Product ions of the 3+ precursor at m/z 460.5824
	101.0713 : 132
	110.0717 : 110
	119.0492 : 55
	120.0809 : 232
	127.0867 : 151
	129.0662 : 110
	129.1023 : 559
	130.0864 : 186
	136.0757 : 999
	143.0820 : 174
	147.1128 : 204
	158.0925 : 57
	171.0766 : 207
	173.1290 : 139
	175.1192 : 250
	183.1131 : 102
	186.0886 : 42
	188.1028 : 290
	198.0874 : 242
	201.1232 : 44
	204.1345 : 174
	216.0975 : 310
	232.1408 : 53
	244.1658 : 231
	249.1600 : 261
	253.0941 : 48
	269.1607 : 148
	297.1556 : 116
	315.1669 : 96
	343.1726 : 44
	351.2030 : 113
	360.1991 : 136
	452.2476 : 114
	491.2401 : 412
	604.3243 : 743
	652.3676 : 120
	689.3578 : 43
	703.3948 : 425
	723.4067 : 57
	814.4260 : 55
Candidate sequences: {"YLKDHATVTFGK": "99%"}
Elemental formula: C64H98N16O18
Monoisotopic mass: 1378.7245 Da
Error: +0.6 ppm
Explained intensity: 39%
Cleavages seen: 6 of 11
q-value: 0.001
Species: Dreissena polymorpha
Measured neutral mass: 1378.725 Da
Order not shown by the fragments: Y1-H5, T7-V8
Ion assignments: 136.0757 is imm Y; 129.1023 is y(1)-H2O+; 249.1600 is a(2)+; 120.0809 is imm F; 147.1128 is y(1)+; 130.0864 is y(1)-NH3+; 204.1345 is y(2)+; 652.3676 is y(6)+; 452.2476 is y(4)+; 351.2030 is y(3)+; 110.0717 is imm H; 723.4067 is y(7)+
Likely interfering peptide: NTVLMQGR (2+), giving 175.1192 is y(1)+; 216.0975 is b(2)+; 232.1408 is y(2)+; 315.1669 is b(3)+; 360.1991 is y(3)+; 491.2401 is y(4)+; 604.3243 is y(5)+; 703.3948 is y(6)+

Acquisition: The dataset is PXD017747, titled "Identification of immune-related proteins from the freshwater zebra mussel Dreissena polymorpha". Species: Dreissena polymorpha. Digested with trypsin. MS instrument: Q Exactive HF.